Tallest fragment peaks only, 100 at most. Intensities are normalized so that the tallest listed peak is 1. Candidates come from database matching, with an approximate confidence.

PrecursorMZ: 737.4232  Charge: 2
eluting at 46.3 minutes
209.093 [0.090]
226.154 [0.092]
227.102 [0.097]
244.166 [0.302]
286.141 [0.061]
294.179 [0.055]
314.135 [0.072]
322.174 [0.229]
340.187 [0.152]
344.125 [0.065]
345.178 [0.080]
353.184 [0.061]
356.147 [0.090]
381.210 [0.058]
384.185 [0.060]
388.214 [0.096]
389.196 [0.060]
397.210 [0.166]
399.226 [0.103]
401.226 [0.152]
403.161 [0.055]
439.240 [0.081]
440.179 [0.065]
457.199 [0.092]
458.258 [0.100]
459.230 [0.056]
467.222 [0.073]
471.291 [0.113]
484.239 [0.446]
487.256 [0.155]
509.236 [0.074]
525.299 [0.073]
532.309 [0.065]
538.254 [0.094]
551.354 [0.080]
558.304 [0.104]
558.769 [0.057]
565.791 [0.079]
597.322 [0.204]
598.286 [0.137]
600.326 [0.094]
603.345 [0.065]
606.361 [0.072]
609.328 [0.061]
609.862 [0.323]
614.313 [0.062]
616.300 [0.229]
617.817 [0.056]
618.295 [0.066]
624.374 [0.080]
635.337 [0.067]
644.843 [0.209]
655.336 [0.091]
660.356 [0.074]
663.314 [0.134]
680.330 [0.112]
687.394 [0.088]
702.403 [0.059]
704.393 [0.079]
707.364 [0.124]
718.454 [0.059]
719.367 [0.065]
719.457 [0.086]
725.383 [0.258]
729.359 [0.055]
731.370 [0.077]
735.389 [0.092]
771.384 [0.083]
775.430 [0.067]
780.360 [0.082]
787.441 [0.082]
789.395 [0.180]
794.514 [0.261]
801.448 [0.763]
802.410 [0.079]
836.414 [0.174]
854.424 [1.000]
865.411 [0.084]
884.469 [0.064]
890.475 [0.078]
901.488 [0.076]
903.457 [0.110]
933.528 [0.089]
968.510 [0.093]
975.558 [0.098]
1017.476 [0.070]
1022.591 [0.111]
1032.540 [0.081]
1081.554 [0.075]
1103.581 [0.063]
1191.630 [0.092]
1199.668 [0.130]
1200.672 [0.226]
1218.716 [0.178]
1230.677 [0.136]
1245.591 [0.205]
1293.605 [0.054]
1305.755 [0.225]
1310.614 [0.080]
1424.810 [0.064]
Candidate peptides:
#1 APSPVNNPLLGGIPK, probability 99%
Modified residues: none | Formula: C67H112N18O19 | Precursor error: -2.2 ppm | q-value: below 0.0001
Assignments: y12(2+) (609.862), y2 (244.166), y8 (794.514), y13 (1305.755), y12 (1218.716), b13 (1230.677), b7-NH3 (663.314), y5 (471.291), b7 (680.330), y10 (1022.591), y2-H2O (226.154), b9 (890.475), b4 (353.184)
Another precursor seems to contribute: SKELTTEIDNNIEQISSYK, charge 3, m/z 738.04; its peaks: b3 (345.178), y3 (397.210), b4 (458.258), y4 (484.239), y5 (597.322), b6 (660.356), y6 (725.383), b7 (789.395), y7 (854.424), y9 (1081.554), b11 (1245.591), y11 (1310.614)

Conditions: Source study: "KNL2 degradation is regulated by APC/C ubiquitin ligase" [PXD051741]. The sample was taken from Arabidopsis thaliana. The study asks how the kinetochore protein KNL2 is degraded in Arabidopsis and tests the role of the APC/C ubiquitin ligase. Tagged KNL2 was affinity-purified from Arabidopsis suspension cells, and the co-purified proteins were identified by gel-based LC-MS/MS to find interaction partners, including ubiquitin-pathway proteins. Sample conditions: extract: IgG bead affinity purification, in-gel tryptic digest. The protein sample was treated with trypsin for digestion. MS used: maXis.